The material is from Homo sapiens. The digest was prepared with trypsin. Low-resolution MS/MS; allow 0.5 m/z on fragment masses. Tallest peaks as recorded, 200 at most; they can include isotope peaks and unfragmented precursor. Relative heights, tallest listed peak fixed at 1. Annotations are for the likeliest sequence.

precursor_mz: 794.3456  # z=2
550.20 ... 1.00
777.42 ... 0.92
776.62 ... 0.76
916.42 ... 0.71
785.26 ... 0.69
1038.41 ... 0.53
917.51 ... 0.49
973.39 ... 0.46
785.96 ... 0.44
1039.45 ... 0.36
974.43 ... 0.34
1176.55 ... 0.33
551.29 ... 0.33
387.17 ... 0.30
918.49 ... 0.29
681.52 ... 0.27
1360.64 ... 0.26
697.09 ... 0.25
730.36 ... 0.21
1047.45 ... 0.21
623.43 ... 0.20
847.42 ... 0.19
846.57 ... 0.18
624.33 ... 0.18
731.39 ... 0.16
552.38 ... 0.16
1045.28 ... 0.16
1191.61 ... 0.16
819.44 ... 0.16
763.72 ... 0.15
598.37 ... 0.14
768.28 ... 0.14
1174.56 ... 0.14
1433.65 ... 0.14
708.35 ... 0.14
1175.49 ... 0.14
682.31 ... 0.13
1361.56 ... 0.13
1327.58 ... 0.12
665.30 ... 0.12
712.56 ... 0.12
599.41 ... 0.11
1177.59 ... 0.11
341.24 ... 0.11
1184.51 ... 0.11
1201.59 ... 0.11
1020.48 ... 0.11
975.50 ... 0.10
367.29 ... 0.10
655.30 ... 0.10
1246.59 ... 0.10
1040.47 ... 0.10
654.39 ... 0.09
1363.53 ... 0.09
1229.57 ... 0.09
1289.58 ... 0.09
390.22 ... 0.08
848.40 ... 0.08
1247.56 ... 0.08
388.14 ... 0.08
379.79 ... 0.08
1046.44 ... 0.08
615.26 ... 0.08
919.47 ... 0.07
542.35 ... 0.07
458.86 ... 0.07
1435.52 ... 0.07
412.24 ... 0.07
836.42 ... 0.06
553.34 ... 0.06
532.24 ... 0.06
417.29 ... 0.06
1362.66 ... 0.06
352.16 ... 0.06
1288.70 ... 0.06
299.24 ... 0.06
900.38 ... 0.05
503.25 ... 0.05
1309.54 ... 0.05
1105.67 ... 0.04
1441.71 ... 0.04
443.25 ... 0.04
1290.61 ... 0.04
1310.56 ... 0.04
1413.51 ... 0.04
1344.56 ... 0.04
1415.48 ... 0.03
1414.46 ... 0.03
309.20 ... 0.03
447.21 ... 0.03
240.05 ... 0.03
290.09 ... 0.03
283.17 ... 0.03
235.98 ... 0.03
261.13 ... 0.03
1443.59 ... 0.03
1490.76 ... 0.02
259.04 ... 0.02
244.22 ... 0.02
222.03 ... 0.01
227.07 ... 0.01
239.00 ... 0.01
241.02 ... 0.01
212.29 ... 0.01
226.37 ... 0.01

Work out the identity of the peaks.
ion	m/z
y2	290.09
y3	387.17
y4	550.20
y5	665.30
y7	819.44
y8	916.42
y8^2	458.86
y9	973.39
y10	1191.61
y13	1433.65
b4	283.17
b6	615.26
b11	1038.41
b12	1201.59
b14	1413.51
y4-18	532.24
y12-18	1344.56
y13-18	1415.48
b7-17	655.30
b11-18	1020.48
b12-17	1184.51
p-18^2	785.26
y3 M+1	388.14
y4 M+1	551.29
y8 M+1	917.51
y9 M+1	974.43
b11 M+1	1039.45
b14 M+1	1414.46

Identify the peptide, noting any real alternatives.
* GPAGNW(+31.99)GPPGDYPDR 0.90

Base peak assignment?
Identity of m/z 550.20: y4 - the last 4 residues (YPDR), charge 1+.

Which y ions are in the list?
y2, y3, y4, y5, y7, y8, y9, y10 and y13.

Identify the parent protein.
Protein PRRC2A (PRRC2A, P48634), residues 418 to 432.

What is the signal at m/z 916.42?
The peak at m/z 916.42 belongs to y8, i.e. the last 8 residues (PPGDYPDR), charge 1+.